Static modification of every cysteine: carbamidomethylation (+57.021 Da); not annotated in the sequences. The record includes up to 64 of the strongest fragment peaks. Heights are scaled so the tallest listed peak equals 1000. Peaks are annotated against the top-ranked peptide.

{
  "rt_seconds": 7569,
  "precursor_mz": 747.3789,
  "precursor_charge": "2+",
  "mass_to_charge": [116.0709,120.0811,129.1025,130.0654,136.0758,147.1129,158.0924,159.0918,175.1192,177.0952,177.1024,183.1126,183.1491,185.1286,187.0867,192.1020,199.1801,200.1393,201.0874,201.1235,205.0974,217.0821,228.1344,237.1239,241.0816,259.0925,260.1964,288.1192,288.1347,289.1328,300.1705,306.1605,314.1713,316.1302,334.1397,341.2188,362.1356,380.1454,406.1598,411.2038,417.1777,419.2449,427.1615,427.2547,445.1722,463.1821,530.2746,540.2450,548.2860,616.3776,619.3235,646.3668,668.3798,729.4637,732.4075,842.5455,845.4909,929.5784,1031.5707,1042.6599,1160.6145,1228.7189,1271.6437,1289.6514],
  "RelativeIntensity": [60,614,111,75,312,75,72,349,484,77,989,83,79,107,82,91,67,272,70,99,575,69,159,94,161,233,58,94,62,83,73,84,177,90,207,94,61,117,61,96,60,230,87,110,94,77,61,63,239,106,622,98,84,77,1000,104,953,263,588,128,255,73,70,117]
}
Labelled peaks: y(1) +R = 175.12; y(2) +M = 306.16; y(3) +L = 419.24; y(4) +E = 548.29; y(5) +A = 619.32; y(6) +L = 732.41; y(7) +L = 845.49; y(8) +W = 1031.57; y(9) +E = 1160.61; y(10) +E = 1289.65; b(2) +GF = 205.10; b(3) +E = 334.14; b(4) +E = 463.18; y(1)-NH3 = 158.09; y(2)-NH3 = 289.13; y(4)-H2O = 530.27; y(10)-H2O = 1271.64; b(2)-H2O = 187.09; b(3)-H2O = 316.13; b(4)-H2O = 445.17; a(2) = 177.10; LA internal = 185.13; AE internal = 201.09; EE-H2O internal = 241.08; EE internal = 259.09; WL internal = 300.17; LAE internal = 314.17; FEE internal = 406.16; LLAE internal = 427.25; F immonium = 120.08; W immonium = 159.09
Likeliest peptide: GFEEWLLAELMR
How sure: high
Modifications: none
Formula: C69H104N16O19S
Monoisotopic mass: 1492.7384 Da
Error: +3.2 ppm
Share of listed intensity explained: 72%
Cleavages seen: 10 of 11
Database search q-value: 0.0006
Neutral mass: 1492.743 Da

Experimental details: Sample details: organism: Pleuromamma xiphias; material: whole body (single copepod); setting: open ocean, subtropical Atlantic, plankton tow. Proteins were proteolysed with trypsin. Instrument: Q Exactive; fragmentation: HCD.